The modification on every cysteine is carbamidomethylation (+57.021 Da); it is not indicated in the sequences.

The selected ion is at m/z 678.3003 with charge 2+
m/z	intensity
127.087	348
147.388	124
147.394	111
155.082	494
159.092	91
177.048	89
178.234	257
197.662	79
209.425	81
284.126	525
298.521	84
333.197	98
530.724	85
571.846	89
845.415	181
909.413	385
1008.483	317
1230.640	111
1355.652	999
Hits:
  GPEYGTM[Oxidation]EAAWK (high, 90%)
Mods: oxidation on M7 | Calculated mass: 1354.5864 Da | Mass error: -0.2 ppm | Cleavages seen: 4 of 11 | Observed mass: 1354.586 Da
Fragment ions:
127.087 → a2
155.082 → b2
159.092 → imm W
284.126 → b3
333.197 → y2
845.415 → y8-CH4SO
909.413 → y8
1008.483 → y9-CH4SO

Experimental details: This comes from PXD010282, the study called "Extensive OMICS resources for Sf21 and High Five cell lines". Organisms in this study: Spodoptera frugiperda and Trichoplusia ni. Recorded for this sample: strain: High Five; material: cells; extract: tryptic peptides, high pH reversed-phase prefractionated; method: MaxQuant Andromeda peak list, HCD FTMS. The proteins were cleaved with trypsin. Multiply charged fragments may be listed at their singly charged m/z, since the data were charge-deconvoluted.